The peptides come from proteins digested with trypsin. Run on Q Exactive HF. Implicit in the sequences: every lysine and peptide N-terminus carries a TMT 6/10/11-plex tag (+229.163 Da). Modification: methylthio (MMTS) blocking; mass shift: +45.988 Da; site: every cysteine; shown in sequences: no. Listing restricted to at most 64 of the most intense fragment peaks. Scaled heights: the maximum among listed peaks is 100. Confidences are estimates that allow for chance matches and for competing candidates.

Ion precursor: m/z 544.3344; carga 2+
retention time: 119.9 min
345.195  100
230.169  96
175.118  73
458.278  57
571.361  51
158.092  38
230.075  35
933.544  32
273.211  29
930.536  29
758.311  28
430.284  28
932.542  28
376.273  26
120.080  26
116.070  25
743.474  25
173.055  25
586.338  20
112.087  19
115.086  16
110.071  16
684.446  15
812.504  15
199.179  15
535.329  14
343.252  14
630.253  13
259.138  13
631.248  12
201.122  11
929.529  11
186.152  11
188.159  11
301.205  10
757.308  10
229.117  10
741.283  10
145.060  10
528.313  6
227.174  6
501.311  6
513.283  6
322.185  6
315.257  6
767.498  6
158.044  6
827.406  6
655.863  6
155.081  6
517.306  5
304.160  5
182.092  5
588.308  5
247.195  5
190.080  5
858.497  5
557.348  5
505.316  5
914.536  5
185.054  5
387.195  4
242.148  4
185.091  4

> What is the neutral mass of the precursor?
1086.654 Da, where the mass equals 2 times (m/z − 1.00728).

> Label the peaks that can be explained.
175.118,y1 +R
517.306,y4 +LQT
743.474,y6 +LL
345.195,b1 +D
458.278,b2 +L
571.361,b3 +L
684.446,b4 +L
812.504,b5 +Q
158.092,y1-17
259.138,y2-17
387.195,y3-17
430.284,a2
535.329,p-18(2+)
112.087,imm. R-17
230.169,tag ion

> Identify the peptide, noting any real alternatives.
{"DLLLQTR": 0.95}

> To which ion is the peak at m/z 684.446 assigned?
That's b4 at m/z 684.446, in other words the first 4 residues (DLLL), charge 1+.